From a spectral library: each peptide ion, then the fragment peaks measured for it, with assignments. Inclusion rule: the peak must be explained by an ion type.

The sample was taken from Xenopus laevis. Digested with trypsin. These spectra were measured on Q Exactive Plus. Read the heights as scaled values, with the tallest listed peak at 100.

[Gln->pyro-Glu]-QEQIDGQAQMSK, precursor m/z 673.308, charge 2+
101.071 42 Q immonium
129.102 15 y1-H2O
147.112 7 y1
234.144 12 y2
241.081 26 b2
365.184 10 y3
369.140 100 b3
564.275 12 y5
749.357 14 y7
864.380 42 y8
Confidence: very strong

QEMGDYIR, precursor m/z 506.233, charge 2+
84.045 32 E-H2O immonium
86.097 46 L/I immonium
101.071 21 a1
102.055 6 E immonium
104.053 100 M immonium
136.075 14 Y immonium
175.119 57 y1
230.113 16 a2
240.097 31 b2-H2O
241.081 20 b2-NH3
258.107 8 b2
271.175 7 y2-NH3
288.201 15 y2
304.095 7 int. MGD
372.123 5 b3-NH3
451.265 49 y3
497.225 65 parent-H2O²⁺
543.182 7 b5-H2O
566.295 18 y4
623.312 89 y5
706.244 8 b6-H2O
754.351 72 y6
883.389 5 y7
Confidence: very strong

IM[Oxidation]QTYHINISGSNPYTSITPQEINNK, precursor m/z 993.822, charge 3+
226.118 8 int. PQ
228.134 4 int. IN
233.128 35 a2
261.124 35 b2
261.153 7 y2
344.160 22 int. PYT-H2O
346.135 5 int. SGSN
355.160 17 int. PQE
362.169 16 int. PYT
375.201 32 y3
421.720 5 y7²⁺
449.204 6 int. PYTS
456.210 6 int. TPQE
468.245 15 int. PQEI
488.281 20 y4
509.249 4 b8²⁺
565.784 4 b9²⁺
582.288 6 int. PQEIN
617.324 15 y5
672.823 5 b12-NH3²⁺
729.843 5 b13-NH3²⁺
738.337 5 b13²⁺
752.877 5 y13²⁺
790.350 18 b6
825.409 18 y7-NH3
839.436 6 b7-CH4SO
842.436 100 y7
903.436 15 b7
925.482 6 y8-H2O
926.465 6 y8-NH3
943.487 72 y8
1017.482 19 b8
1056.570 15 y9
1130.568 27 b9
1143.607 35 y10
1217.594 5 b10
1244.654 36 y11
1361.627 5 b12
1407.715 7 y12
1458.665 16 b13-NH3
1475.686 42 b13
1504.755 14 y13
Confidence: very strong

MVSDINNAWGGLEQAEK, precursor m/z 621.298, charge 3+
147.113 9 y1
159.092 100 W immonium
203.121 54 a2
231.116 11 b2
347.192 7 y3
433.175 9 b4
475.252 9 y4
604.291 11 y5
660.300 8 b6
717.372 7 y6
831.419 78 y8
1017.498 41 y9
Confidence: very strong